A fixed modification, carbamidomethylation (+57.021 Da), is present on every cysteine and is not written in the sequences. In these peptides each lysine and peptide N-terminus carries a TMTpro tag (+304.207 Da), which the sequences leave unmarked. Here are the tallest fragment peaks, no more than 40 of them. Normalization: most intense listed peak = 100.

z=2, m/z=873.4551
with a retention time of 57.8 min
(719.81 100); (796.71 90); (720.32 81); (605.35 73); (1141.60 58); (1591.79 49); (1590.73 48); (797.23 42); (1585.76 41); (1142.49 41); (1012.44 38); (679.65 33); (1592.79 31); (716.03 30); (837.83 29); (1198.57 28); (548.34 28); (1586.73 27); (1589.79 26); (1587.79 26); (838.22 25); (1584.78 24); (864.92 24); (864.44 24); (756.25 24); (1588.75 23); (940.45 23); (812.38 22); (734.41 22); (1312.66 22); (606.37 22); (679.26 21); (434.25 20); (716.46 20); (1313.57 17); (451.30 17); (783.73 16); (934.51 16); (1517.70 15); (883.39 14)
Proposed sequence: EACFAEEGPK - very strong
Formula: C64[13C]14H122N14[15N]4O24S
Error: +0.3 ppm
Matched intensity: 36%
Bond coverage: 7 of 9
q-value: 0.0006
Measured neutral mass: 1744.896 Da
Explained peaks: y3 = 605.35; b7 = 1141.60; b7 iso1 = 1142.49; b6 = 1012.44; b8 = 1198.57; y2 = 548.34; precursor-H2O^2 = 864.44; b4 = 812.38; y4 = 734.41; y9 = 1312.66; y3 iso1 = 606.37; b1 = 434.25; y4-H2O = 716.46; y9 iso1 = 1313.57; y1 = 451.30; y6 = 934.51; b5 = 883.39

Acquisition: The biological material was derived from Macaca mulatta. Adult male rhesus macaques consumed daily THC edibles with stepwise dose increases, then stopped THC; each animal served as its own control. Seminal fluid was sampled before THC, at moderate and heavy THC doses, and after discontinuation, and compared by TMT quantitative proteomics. Experimental condition: run type: fraction series; material: seminal fluid; mixed conditions: pre-THC, moderate THC, heavy THC and post-discontinuation samples plus pooled reference. enzyme=trypsin. Instrument: Orbitrap Fusion. Fragment masses are of low resolution, good to about 0.5 m/z.